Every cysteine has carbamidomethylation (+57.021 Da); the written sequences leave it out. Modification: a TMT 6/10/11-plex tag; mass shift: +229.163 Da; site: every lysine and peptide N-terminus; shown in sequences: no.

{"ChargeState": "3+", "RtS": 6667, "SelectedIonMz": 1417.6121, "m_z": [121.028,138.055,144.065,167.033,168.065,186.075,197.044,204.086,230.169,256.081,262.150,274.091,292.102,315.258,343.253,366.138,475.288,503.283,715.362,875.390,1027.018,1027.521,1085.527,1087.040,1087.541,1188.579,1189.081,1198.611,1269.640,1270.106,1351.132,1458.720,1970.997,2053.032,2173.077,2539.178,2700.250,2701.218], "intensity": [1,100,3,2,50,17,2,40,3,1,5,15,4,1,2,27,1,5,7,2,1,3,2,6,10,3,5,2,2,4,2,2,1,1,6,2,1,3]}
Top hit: LCPDCPLLAPLN[Glycan:HexNAc5Hex6NeuAc1]DSR with an M+2 precursor
Match probability: 0.90
Chemical formula: C168[13C]4H283N28[15N]O89S2
Bonds covered: 8 of 14
Protein: Alpha-2-HS-glycoprotein (AHSG, P12763)
Location: 145-159
Organism: Bos taurus
Measured neutral mass: 4249.814 Da (M+2 peak)
Order not shown by the fragments: P3-D4, P6-L7, P10-D13, S14-R15
Ion assignments:
mz,ion
138.06,HexNAc fragment
144.07,HexNAc fragment
168.07,HexNAc-2H2O
186.08,HexNAc-H2O
204.09,HexNAc
230.17,tag ion
262.15,y2
274.09,NeuAc-H2O
292.10,NeuAc
315.26,a1
343.25,b1
366.14,HexHexNAc
475.29,a2
503.28,b2
715.36,b4
875.39,b5
1085.53,b7
1087.04,Y1 2+
1087.54,Y1 2+ iso1
1188.58,Y2 2+
1189.08,Y2 2+ iso1
1198.61,b8
1269.64,b9
2173.08,Y1
2700.25,Y4

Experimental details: organism=Homo sapiens. The sample: material: cells; medium: IMDM with GlutaMAX and 10% fetal bovine serum; extract: pSer/pThr phosphopeptides (Ti4+-IMAC). The enzyme used for digestion was trypsin. Which instrument and fragmentation? Q Exactive Plus and HCD.